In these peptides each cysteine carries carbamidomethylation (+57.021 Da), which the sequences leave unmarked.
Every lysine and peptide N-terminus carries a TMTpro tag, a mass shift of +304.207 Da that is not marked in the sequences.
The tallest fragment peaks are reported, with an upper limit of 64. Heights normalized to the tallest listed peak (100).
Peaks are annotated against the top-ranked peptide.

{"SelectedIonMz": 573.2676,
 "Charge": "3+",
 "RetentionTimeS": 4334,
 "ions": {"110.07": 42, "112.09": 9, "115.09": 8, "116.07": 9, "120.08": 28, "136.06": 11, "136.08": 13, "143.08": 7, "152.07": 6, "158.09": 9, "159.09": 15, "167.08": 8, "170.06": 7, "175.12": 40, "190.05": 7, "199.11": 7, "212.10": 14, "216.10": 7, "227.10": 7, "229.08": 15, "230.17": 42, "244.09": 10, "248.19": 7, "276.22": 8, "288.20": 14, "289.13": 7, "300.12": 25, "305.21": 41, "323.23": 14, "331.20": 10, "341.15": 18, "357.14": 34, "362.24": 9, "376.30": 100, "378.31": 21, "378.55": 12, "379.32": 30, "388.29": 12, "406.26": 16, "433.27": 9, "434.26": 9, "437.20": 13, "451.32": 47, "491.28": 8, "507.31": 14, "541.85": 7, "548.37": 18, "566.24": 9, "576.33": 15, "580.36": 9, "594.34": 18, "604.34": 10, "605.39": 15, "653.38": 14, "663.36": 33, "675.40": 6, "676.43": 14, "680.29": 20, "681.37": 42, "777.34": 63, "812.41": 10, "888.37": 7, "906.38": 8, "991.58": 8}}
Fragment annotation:
mz,ion
175.12,y1 +R
437.20,y3 +MM
566.24,y4 +E
680.29,y5 +N
777.34,y6 +P
906.38,y7 +E
406.26,b1 +T
507.31,b2 +T
594.34,b3 +S
681.37,b4 +S
812.41,b5 +M
158.09,y1-NH3
289.13,y2-NH3
888.37,y7-H2O
576.33,b3-H2O
663.36,b4-H2O
653.38,a4
341.15,int(EPN)
112.09,R-NH3 immonium
305.21,whole tag
First choice: TTSSMEPNEMMR [firm, 99%]
Chemical formula: C62[13C]7H117N17[15N]2O25S3; Calculated mass: 1716.7806 Da; Error: +0.2 ppm; Explained intensity: 36%; Bond coverage: 10 of 11; From protein: Serine/threonine-protein kinase MARK2 (MARK2, Q7KZI7); Organism: Homo sapiens; Measured neutral mass: 1716.781 Da

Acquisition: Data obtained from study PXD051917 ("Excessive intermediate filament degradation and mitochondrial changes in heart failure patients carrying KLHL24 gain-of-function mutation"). Sample organism: Homo sapiens. Protease: trypsin. How were the spectra acquired? On Orbitrap Exploris 480, using HCD.